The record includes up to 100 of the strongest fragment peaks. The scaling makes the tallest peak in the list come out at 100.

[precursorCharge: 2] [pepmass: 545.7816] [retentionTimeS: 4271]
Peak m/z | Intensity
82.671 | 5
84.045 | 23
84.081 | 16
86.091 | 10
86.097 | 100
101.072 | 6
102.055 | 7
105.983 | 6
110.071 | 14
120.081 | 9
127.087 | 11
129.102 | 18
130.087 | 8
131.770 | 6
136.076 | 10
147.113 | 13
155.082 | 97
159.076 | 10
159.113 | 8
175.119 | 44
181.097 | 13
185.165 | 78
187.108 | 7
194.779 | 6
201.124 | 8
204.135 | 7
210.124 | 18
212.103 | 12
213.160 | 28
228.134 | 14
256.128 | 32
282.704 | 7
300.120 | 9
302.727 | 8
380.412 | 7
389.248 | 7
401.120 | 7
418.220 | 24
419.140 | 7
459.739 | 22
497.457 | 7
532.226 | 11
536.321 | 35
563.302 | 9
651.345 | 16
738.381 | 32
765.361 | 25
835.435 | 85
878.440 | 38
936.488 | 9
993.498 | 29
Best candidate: PGTPSDFTIR (confidence 99%)
Elemental formula: C48H75N13O16
Calculated monoisotopic mass: 1089.5455 Da
Mass error: +2.9 ppm
Protein: CTD nuclear envelope phosphatase 1 homolog (cnep-1, Q20432)
Protein positions: 83-92
Protein's organism: Caenorhabditis elegans
Measured neutral mass: 1089.549 Da
Residues whose order the peaks leave open: T8-I9
Matched peaks: 86.10 = Imm-L/I; 120.08 = Imm-F; 127.09 = a2; 155.08 = b2; 159.08 = int. GT; 175.12 = y1; 228.13 = a3; 256.13 = b3; 300.12 = int. PSD; 389.25 = y3; 418.22 = y7^2; 459.74 = y8-18^2; 536.32 = y4; 651.35 = y5; 738.38 = y6; 835.44 = y7; 936.49 = y8; 993.50 = y9

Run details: The study covers Caenorhabditis elegans and Homo sapiens. Protein cleavage by trypsin. Instrument and fragmentation method: Q Exactive HF, HCD.